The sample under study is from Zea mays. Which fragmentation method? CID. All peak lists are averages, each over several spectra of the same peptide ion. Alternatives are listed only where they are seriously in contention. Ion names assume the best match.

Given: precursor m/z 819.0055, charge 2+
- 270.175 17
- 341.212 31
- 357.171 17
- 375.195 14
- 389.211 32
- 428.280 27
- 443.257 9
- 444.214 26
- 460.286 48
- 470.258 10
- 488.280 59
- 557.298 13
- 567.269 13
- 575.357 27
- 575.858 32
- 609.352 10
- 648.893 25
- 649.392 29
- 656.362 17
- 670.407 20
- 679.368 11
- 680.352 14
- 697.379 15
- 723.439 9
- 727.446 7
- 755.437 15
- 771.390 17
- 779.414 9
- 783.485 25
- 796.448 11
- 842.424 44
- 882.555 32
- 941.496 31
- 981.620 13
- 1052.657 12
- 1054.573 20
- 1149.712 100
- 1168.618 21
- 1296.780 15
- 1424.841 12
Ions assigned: 428.280 -> y4 | 670.407 -> y6 | 783.485 -> y7 | 882.555 -> y8 | 981.620 -> y9 | 1052.657 -> y10 | 1149.712 -> y11 | 575.357 -> y11^2 | 1296.780 -> y12 | 648.893 -> y12^2 | 1424.841 -> y14 | 270.175 -> b3 | 341.212 -> b4 | 488.280 -> b5 | 656.362 -> b7 | 755.437 -> b8 | 460.286 -> a5 | 727.446 -> a8 | 375.195 -> int(VGAF) | 609.352 -> int(PAVVLE) | 575.858 -> y11^2+i | 649.392 -> y12^2+i
Suggested sequence: LVGAFPAVVLELPALK
Probability correct: 99%
Modifications: none | Formula: C80H133N17O19 | Theoretical neutral mass: 1635.9964 Da | Explained intensity: 65% | Bond coverage: 10 of 15 | Residues whose order the peaks leave open: L1-V2, E11-L12, P13-K16